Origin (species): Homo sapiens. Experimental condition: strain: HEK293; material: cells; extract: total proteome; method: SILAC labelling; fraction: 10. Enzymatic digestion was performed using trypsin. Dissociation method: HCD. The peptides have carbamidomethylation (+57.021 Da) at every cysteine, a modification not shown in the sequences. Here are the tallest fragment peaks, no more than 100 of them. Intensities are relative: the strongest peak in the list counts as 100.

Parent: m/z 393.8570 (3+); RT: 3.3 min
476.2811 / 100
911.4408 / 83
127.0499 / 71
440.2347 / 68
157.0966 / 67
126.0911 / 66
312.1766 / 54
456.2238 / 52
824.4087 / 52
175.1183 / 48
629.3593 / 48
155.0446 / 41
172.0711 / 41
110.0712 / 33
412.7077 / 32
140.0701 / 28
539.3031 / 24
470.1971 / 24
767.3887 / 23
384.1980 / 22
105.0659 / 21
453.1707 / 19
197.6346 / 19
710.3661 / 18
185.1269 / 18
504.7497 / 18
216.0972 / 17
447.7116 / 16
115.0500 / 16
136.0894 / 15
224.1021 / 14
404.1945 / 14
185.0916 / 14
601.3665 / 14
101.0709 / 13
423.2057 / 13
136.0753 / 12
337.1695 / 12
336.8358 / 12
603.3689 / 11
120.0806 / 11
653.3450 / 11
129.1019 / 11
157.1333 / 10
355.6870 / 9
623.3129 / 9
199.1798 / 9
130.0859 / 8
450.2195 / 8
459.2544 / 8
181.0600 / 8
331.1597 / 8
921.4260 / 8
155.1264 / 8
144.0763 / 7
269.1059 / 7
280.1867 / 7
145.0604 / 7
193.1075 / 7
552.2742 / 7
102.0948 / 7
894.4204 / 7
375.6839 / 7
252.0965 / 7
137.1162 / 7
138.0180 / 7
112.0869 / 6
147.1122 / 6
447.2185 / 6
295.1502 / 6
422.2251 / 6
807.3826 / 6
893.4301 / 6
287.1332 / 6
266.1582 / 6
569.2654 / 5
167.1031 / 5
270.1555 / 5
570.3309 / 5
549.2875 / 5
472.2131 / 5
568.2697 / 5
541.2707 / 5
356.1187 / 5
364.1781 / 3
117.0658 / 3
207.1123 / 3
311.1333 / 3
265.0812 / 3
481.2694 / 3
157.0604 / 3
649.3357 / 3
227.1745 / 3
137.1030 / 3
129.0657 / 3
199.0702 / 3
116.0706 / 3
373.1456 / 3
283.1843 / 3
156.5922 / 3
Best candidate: GNPSGGGNVQHR
P(correct): 99%
Also possible: none
Modifications: none
Formula: C46H74N20O17
Mass error: -4.2 ppm
Matched intensity: 61%
Order not shown by the fragments: G1-N2
Labelled peaks: imm. Q (101.0709), imm. H (110.0712), imm. R-NH3 (112.0869), int GG (115.0500), int SG-CO (117.0658), int SG-H2O (127.0499), a2 (144.0763), int SG (145.0604), b2-NH3 (155.0446), y2²⁺ (156.5922), int PS-CO (157.0966), b2 (172.0711), y1 (175.1183), int PS (185.0916), b3-NH3 (252.0965), y4²⁺ (270.1555), y2-NH3 (295.1502), y2 (312.1766), y10³⁺ (336.8358), y10³⁺ iso1 (337.1695), y6²⁺ (355.6870), y7-NH3²⁺ (375.6839), y7²⁺ (384.1980), y8-NH3²⁺ (404.1945), y8²⁺ (412.7077), y3-H2O (422.2251), y3-NH3 (423.2057), y3 (440.2347), y9-H2O²⁺ (447.2185), y9-NH3²⁺ (447.7116), b6-NH3 (453.1707), y9²⁺ (456.2238), b6 (470.1971), y10²⁺ (504.7497), y4 (539.3031), y5 (653.3450), y6 (710.3661), y7 (767.3887), y8-NH3 (807.3826), y8 (824.4087), y9-H2O (893.4301), y9-NH3 (894.4204), y9 (911.4408)